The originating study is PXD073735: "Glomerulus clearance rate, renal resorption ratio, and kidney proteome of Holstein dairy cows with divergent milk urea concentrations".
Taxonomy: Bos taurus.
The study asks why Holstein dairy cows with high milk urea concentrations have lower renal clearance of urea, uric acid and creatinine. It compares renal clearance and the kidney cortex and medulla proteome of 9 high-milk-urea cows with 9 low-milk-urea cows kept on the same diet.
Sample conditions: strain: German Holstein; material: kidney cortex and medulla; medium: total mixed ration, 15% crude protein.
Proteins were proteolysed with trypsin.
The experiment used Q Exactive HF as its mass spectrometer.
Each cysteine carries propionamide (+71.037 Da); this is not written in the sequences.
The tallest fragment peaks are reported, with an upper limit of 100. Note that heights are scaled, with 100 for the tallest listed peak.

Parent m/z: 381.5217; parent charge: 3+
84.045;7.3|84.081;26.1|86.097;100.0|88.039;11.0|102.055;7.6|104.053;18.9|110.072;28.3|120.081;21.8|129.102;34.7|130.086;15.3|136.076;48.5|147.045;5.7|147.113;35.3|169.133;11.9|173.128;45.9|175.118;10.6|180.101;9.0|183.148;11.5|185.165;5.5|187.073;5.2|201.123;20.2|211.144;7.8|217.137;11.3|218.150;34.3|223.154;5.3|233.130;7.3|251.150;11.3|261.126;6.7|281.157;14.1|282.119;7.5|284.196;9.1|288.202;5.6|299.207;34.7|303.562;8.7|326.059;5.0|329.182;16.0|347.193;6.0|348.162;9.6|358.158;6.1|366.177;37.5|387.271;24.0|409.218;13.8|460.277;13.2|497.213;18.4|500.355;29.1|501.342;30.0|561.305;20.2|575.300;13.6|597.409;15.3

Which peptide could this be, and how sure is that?
HLDMADLEAK (very high)

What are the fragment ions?
84.05 [imm. E-H2O]; 84.08 [imm. K-NH3]; 86.10 [imm. L/I]; 88.04 [imm. D]; 102.06 [imm. E]; 104.05 [imm. M]; 110.07 [imm. H]; 129.10 [y1-H2O]; 130.09 [y1-NH3]; 147.11 [y1]; 187.07 [int AD]; 201.12 [y2-NH3]; 218.15 [y2]; 223.15 [a2]; 251.15 [b2]; 329.18 [y3-H2O]; 347.19 [y3]; 348.16 [b3-H2O]; 358.16 [int DLE]; 366.18 [b3]; 460.28 [y4]; 497.21 [b4]; 575.30 [y5]